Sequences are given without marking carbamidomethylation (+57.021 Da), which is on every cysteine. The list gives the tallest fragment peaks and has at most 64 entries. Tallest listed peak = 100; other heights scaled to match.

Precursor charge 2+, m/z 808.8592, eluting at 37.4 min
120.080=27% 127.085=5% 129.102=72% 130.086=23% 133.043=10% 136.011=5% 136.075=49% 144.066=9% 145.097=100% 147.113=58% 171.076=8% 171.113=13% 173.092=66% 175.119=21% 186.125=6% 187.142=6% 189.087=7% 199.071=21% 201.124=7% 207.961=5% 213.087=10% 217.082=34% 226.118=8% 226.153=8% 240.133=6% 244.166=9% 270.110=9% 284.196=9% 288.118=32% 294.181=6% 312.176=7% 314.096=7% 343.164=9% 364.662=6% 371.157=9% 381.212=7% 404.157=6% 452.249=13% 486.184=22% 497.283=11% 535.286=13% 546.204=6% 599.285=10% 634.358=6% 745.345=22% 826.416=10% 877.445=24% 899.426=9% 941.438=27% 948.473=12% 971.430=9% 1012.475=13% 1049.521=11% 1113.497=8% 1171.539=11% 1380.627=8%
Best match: TADTDTADQVM[Oxidation]ASFK
Confidence in the match: almost certain
Not ruled out: none
PTMs: oxidation on M11
Formula: C66H105N17O28S
Error: +0.2 ppm
Cleavages seen: 10 of 14
Precursor neutral mass: 1615.704 Da
Stretches of unproven order: T1-A2, T4-T6, Q9-V10
Peak annotations:
120.080 imm F
129.102 y1-H2O
130.086 y1-NH3
145.097 a2
147.113 y1
173.092 b2
189.087 internal DT-CO
199.071 internal DT-H2O
217.082 internal DT
270.110 b3-H2O
288.118 b3
294.181 y2
371.157 b4-H2O
381.212 y3
452.249 y4
486.184 b5-H2O
535.286 y5-CH4SO
599.285 y5
634.358 y6-CH4SO
826.416 y7
877.445 y8-CH4SO
941.438 y8
948.473 y9-CH4SO
1012.475 y9
1049.521 y10-CH4SO
1380.627 y13-CH4SO

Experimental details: The specimen is from Homo sapiens. Experimental condition: clinical group: rheumatoid arthritis; material: CD19+ B cells; treatment: tocilizumab; time: 4 months; method: LC-MS/MS Q Exactive. Fragmentation used: HCD.